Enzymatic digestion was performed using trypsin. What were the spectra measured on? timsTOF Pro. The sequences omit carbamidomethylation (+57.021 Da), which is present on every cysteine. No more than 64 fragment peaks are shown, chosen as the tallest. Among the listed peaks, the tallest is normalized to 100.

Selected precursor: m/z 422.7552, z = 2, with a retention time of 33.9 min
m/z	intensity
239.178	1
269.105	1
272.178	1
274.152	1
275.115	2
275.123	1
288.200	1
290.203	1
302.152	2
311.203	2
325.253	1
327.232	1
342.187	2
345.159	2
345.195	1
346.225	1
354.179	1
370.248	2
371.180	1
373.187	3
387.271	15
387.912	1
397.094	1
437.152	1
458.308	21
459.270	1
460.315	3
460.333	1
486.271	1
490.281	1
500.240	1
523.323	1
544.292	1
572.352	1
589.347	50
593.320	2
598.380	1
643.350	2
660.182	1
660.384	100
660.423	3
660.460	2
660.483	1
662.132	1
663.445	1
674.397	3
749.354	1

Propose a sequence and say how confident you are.
#1 ALAMAVLR (high)

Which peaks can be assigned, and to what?
y6 (660.384), y5 (589.347), y4 (458.308), y3 (387.271), internal AMAV (373.187), y3-17 (370.248), internal MAV (302.152), y2 (288.200)

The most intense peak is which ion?
Ion: y6. m/z: 660.384. Corresponds to the last 6 residues (AMAVLR), charge 1+.

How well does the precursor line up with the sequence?
The error is -5.0 ppm relative to the theoretical m/z of 422.7573.

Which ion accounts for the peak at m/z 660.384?
The identity of the m/z 660.384 peak is y6: the last 6 residues (AMAVLR), charge 1+.

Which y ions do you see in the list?
y2, y3, y4, y5 and y6.